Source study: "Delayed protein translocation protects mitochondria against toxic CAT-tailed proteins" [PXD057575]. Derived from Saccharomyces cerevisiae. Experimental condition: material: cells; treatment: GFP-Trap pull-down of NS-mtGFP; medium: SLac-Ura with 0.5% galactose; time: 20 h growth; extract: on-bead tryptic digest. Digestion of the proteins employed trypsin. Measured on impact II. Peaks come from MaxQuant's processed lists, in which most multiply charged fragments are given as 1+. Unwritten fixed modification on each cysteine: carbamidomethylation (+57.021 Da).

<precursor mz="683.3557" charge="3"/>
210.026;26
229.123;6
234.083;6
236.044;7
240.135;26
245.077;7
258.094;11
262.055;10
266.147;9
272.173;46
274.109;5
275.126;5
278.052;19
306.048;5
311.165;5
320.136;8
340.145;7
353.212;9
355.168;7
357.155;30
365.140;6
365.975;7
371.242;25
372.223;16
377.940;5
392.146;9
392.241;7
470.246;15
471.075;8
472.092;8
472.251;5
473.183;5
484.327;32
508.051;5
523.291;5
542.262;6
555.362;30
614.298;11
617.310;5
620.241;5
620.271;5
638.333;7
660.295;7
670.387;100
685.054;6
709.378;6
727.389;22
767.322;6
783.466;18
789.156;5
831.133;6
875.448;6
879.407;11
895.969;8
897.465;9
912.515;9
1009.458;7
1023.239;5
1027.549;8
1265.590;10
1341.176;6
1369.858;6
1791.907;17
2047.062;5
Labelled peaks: 272.17 [y2], 371.24 [y3], 484.33 [y4], 555.36 [y5], 670.39 [y6], 783.47 [y7], 392.24 [y7²⁺], 912.52 [y8], 1027.55 [y9], 895.97 [y15²⁺], 614.30 [b6], 727.39 [b7], 1265.59 [b11], 240.14 [b3-H2O], 709.38 [b7-H2O], 245.08 [int(DE)], 258.09 [int(PC)], 392.15 [int(FDE)], 470.25 [int(PCVI)], 617.31 [int(PCVIF)]
Shortlist:
1. ASVPCVIFFDELDALVPR | 0.99
Modified residues: only the fixed ones
Chemical formula: C94H146N22O27S
Share of listed intensity explained: 53%
Cleavages seen: 11 of 17
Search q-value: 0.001
Protein: Ribosome biogenesis ATPase RIX7 (RIX7, Q07844)
Species: Saccharomyces cerevisiae
Measured neutral mass: 2047.045 Da
Order taken from the database: A1-V3, P4-V6, P17-R18